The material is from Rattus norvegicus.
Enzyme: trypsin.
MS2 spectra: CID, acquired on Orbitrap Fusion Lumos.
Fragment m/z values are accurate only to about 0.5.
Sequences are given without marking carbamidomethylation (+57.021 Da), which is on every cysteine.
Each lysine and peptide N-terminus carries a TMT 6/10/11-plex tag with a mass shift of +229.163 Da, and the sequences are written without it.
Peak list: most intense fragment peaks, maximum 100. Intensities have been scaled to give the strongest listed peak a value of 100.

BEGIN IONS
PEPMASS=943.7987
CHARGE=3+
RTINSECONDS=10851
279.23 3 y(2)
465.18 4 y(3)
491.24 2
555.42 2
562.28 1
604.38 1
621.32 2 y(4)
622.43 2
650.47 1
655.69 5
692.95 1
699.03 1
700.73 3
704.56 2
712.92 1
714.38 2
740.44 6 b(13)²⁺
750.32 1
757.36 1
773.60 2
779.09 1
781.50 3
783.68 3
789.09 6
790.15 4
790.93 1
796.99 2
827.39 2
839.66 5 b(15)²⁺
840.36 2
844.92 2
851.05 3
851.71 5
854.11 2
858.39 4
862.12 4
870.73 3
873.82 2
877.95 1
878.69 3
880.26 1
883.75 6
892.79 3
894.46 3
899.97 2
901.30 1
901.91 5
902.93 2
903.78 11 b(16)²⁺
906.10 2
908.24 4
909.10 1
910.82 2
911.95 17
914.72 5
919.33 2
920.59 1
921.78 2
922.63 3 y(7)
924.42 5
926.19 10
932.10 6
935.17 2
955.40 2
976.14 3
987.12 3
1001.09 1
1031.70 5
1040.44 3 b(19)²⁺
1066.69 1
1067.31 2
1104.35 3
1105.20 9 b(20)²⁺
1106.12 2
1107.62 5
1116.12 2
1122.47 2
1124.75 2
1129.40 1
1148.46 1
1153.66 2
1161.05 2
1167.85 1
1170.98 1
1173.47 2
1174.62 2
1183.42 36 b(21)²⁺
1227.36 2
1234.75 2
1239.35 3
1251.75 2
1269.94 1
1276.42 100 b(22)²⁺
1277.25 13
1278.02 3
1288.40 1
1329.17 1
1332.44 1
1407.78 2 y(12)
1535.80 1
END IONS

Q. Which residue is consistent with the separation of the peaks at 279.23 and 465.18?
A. The residue mass of tryptophan (W) is 186.08, which matches the gap of 185.95.

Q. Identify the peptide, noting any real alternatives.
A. GIGHEEEGAAEIGVVETTAERWPY (prob. 99%)

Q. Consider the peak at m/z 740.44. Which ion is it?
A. At m/z 740.44 the ion is b(13)²⁺, which denotes the first 13 residues (GIGHEEEGAAEIG), charge 2+.